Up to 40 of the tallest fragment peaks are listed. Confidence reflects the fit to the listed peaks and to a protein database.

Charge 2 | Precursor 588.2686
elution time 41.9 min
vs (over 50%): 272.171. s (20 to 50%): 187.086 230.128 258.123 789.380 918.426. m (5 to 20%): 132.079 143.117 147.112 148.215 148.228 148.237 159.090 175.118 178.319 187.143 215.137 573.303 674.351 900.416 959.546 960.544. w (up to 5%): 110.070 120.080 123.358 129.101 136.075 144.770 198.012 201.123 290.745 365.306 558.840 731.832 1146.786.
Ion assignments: y1 +R at 175.118, y2 +P at 272.171, y5 +SVD at 573.303, y6 +T at 674.351, y7 +D at 789.380, y8 +E at 918.426, b2 +AW at 258.123, y8-18 at 900.416, a2 at 230.128, imm W at 159.090
Proposed peptide: AWEDTSVDPR (confidence 0.99)
Elemental formula: C50H74N14O19; Theoretical neutral mass: 1174.5255 Da; Precursor error: -2.4 ppm; Explained intensity: 65%; Bond coverage: 6 of 9

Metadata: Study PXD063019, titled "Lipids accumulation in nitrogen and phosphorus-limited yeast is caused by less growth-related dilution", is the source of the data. Species in the dataset: Yarrowia lipolytica and Rhodotorula toruloides. Recorded for this sample: strain: IFO0880; material: cells; method: label-free data-dependent acquisition, Orbitrap Fusion Lumos. The proteins were cleaved with trypsin. These are HCD spectra.